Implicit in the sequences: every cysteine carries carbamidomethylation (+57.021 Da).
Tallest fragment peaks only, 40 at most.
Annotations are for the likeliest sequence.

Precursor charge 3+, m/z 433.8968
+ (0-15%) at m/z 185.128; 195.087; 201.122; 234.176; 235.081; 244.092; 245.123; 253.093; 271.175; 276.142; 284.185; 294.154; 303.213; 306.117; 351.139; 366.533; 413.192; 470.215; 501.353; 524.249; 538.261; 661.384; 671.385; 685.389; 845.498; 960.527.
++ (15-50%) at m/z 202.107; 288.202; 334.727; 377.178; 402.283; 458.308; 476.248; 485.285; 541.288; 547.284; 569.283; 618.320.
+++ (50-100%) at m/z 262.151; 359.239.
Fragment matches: 262.151 = y2+; 377.178 = y3+; 476.248 = y4+; 547.284 = y5+; 618.320 = y6+; 413.192 = b3+; 470.215 = b4+; 569.283 = b5+; 245.123 = y2-NH3+; 276.142 = b5-H2O++; 541.288 = a5+; 294.154 = HGV internal
Ranking: {"FQHGVIAAVDSR": "99%"}
PTMs: none; Precursor mass error: -3.5 ppm; Intensity explained: 41%; Bonds covered: 8 of 11; Protein: Proteasome subunit beta type-8 (PSMB8, P28062); Position in protein: 80-91; Observed mass: 1298.669 Da; Stretches of unproven order: F1-H3, S11-R12

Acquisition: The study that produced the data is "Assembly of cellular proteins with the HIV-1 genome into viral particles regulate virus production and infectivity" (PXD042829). Organism: Homo sapiens. Experimental condition: strain: SupT1; material: Flag immunoprecipitate from cell lysate. The protease here was trypsin. Run on Q Exactive. Fragment m/z values are singly charged equivalents where a charge could be assigned, and as recorded otherwise.